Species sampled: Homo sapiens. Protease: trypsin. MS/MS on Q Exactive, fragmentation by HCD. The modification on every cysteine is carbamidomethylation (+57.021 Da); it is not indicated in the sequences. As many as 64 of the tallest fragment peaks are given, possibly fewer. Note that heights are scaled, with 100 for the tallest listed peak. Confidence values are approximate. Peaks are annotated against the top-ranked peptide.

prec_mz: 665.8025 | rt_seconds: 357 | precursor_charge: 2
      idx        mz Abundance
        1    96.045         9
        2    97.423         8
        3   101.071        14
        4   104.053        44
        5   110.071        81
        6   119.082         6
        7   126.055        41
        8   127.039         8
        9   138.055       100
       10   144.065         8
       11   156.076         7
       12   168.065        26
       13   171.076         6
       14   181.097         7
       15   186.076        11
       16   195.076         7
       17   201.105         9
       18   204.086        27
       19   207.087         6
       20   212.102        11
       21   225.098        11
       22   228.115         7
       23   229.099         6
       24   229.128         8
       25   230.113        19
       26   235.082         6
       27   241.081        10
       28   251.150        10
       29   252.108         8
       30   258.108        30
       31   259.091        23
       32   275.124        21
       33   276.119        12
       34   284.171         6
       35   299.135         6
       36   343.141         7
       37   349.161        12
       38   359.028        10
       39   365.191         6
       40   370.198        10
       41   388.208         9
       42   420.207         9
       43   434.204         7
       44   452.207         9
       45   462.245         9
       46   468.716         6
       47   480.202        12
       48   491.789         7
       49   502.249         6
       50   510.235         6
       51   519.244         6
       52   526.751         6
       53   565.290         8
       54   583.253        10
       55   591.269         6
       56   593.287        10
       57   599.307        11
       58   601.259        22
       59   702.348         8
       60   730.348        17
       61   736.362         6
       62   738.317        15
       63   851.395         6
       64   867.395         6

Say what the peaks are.
110.071 (imm. H), 104.053 (imm. M), 258.108 (y2-H2O), 259.091 (y2-NH3), 601.259 (y5), 730.348 (b6), 738.317 (y6), 101.071 (imm. Q), 276.119 (y2), 349.161 (int PNH), 480.202 (b4), 599.307 (int PNHLH), 593.287 (b5), 583.253 (y5-H2O), 201.105 (a2), 462.245 (int PNHL), 452.207 (a4), 388.208 (int HLH), 565.290 (a5), 702.348 (a6), 343.141 (b3), 434.204 (b7^2), 851.395 (y7), 229.099 (b2), 736.362 (int PNHLHH), 468.716 (b8-H2O^2), 867.395 (b7), 519.244 (b9-H2O^2), 365.191 (int NHL), 502.249 (int NHLH), 591.269 (y10-H2O^2)

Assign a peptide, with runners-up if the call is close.
MPNHLHHSTQE (confidence 99%)